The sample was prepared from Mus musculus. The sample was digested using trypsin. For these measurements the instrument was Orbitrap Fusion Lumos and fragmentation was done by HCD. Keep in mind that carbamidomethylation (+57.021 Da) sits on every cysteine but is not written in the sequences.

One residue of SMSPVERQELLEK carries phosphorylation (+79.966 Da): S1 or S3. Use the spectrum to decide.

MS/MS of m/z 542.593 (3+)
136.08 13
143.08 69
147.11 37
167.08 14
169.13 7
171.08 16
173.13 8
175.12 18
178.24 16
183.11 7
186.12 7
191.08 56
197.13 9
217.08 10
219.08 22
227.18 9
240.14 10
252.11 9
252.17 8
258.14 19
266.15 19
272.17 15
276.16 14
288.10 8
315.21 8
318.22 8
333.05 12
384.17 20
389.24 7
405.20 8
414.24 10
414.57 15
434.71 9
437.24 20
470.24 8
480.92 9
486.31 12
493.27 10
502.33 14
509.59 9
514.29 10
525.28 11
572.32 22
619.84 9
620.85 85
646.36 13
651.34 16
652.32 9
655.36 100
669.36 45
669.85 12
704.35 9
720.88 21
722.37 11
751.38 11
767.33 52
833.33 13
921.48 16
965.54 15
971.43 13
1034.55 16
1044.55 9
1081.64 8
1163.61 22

b2 at 219.08 and y11^2+ at 704.35 will fit S3 but will not fit S1. Answer: S3 (SMS[Phospho]PVERQELLEK).

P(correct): 0.99
Fragment matches: 147.11 [y1]; 276.16 [y2]; 389.24 [y3]; 502.33 [y4]; 1044.55 [y8]; 572.32 [y9^2+]; 620.85 [y10^2+]; 414.24 [y10^3+]; 704.35 [y11^2+]; 219.08 [b2]; 258.14 [y2-18]; 655.36 [y11-98^2+]; 720.88 [y12-98^2+]; 288.10 [b3-98]; 191.08 [a2]